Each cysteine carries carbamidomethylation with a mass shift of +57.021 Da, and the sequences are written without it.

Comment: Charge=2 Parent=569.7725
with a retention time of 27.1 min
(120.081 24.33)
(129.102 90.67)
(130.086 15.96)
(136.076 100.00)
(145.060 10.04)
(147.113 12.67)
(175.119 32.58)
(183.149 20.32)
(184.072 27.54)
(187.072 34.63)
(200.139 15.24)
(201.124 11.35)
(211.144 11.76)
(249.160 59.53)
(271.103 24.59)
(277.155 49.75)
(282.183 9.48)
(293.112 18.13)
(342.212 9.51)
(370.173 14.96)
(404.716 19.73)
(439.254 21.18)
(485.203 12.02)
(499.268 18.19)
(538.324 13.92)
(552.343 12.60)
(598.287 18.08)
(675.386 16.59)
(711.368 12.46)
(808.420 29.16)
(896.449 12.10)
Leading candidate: GSGEPLIDVHD
Probability: 0.99
Elemental formula: C48H75N13O19
Bond coverage: 7 of 10
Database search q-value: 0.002
Measured neutral mass: 1137.530 Da
Cleavage: one end was not made by the enzyme
Fragment annotation:
- b2, 145.060
- b3-H2O, 184.072
- y2, 271.103
- y3, 370.173
- y7 2+, 404.716
- internal PLID, 439.254
- y4, 485.203
- internal PLIDV, 538.324
- y5, 598.287
- internal PLIDVH, 675.386
- y6, 711.368
- y7, 808.420

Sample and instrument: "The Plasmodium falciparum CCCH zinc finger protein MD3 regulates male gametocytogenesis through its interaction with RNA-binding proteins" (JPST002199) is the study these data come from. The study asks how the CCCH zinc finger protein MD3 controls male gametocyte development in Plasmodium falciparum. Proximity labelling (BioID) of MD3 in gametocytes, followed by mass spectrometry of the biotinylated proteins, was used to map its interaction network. Recorded for this sample: organism: Plasmodium falciparum. The enzyme used for digestion was trypsin. For these spectra the fragmentation method was HCD.